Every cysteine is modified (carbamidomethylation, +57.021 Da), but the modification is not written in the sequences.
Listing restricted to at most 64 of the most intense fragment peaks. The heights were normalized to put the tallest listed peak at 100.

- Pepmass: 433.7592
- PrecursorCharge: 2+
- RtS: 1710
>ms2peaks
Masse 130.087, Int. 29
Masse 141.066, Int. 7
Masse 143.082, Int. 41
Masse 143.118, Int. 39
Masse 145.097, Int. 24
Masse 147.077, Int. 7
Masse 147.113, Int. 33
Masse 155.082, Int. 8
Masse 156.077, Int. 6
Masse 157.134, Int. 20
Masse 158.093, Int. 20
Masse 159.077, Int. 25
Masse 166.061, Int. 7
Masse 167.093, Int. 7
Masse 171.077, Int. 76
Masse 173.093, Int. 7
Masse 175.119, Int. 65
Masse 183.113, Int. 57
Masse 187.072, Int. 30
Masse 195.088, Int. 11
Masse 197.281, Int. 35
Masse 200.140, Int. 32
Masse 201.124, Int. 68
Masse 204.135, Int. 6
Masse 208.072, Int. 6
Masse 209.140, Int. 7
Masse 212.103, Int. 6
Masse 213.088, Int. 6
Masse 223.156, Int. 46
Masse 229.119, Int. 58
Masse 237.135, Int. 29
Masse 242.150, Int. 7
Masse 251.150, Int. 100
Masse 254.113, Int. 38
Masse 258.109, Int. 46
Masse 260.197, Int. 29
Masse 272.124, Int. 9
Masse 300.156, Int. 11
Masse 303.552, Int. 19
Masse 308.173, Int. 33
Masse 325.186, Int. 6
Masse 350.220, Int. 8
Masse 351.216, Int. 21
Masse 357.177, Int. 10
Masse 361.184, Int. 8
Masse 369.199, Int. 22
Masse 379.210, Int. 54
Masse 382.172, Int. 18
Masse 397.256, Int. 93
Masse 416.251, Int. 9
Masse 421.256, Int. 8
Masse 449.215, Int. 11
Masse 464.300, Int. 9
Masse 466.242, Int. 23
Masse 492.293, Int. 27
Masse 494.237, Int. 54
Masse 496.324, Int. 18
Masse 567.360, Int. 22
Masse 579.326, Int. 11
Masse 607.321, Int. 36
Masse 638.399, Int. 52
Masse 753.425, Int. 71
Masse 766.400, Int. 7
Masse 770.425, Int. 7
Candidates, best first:
#1 IDAAVHLK [99%]
Modifications: none; Precursor mass error: +2.0 ppm; Intensity explained: 41%; Cleavages seen: 7 of 7; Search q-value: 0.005; Protein's organism: Equus caballus
Labelled peaks: 147.113 -> y(1)+, 260.197 -> y(2)+, 397.256 -> y(3)+, 496.324 -> y(4)+, 567.360 -> y(5)+, 638.399 -> y(6)+, 753.425 -> y(7)+, 229.119 -> b(2)+, 300.156 -> b(3)+, 607.321 -> b(6)+, 130.087 -> y(1)-NH3+, 201.124 -> a(2)+, 579.326 -> a(6)+, 242.150 -> AAV internal, 258.109 -> DAA internal, 308.173 -> AVH internal, 350.220 -> VHL internal, 357.177 -> DAAV internal, 379.210 -> AAVH internal, 421.256 -> AVHL internal

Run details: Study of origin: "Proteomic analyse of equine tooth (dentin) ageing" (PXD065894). Sample species: Equus caballus. Digest: trypsin. Note that the instrument was Q Exactive HF.